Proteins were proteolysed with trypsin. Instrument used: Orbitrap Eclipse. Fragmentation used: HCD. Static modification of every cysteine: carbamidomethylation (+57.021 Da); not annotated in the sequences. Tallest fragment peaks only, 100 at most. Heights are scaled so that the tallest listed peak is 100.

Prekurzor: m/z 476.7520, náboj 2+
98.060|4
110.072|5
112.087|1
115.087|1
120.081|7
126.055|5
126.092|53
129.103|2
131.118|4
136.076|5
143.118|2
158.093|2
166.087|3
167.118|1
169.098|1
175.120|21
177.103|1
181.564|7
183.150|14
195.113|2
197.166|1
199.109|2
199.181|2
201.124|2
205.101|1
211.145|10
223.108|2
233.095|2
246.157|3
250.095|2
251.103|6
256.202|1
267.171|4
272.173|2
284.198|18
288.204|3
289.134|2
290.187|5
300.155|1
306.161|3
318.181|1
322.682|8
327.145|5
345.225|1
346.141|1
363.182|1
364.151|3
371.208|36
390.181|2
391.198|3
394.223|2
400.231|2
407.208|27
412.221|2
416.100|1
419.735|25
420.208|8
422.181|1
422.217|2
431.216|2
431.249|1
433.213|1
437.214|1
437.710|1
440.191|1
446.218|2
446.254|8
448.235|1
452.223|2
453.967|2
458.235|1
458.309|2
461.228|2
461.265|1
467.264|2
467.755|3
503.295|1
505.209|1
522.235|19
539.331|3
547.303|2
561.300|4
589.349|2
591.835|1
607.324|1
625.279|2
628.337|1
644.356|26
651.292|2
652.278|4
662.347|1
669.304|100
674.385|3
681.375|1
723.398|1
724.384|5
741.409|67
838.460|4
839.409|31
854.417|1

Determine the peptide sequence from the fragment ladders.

The precursor is at m/z 476.7520, its charge is 2+, and its neutral mass is 951.489 Da.

In the y series, reading runs from the C-terminus and begins at water plus a proton (19.018):
y1 175.120: +156.102 = R
y2 306.161: +131.041 = M
y3 407.208: +101.047 = T
y4 522.235: +115.027 = D
y5 669.304: +147.069 = F
y? 839.409: +170.105 = perhaps A + V, or G + L/I (order unknown)
Delta (MH+ - last y): 113.09 = L/I

Combined: L[170.105 Da]FDTMR. These steps give only the mass of each gap. L = Leu or Ile.

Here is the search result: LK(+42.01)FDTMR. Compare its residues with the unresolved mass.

170.105 Da is K(+42.01), whose residues add up to 170.106.
Total: 951.485 Da calculated, 951.489 Da from the precursor.

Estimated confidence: very strong
Explained peaks:
  112.087 R-NH3 immonium
  120.081 F immonium
  126.092 K(ac)-NH3 immonium
  143.118 K(ac) immonium
  158.093 y1-NH3
  175.120 y1
  256.202 a2
  267.171 b2-NH3
  284.198 b2
  289.134 y2-NH3
  306.161 y2
  346.141 int(FDT-H2O)
  364.151 int(FDT)
  390.181 y3-NH3
  407.208 y3
  420.208 y6(2+)
  433.213 int(K(+42.01)FD)
  505.209 y4-NH3
  522.235 y4
  651.292 y5-H2O
  652.278 y5-NH3
  669.304 y5
  839.409 y6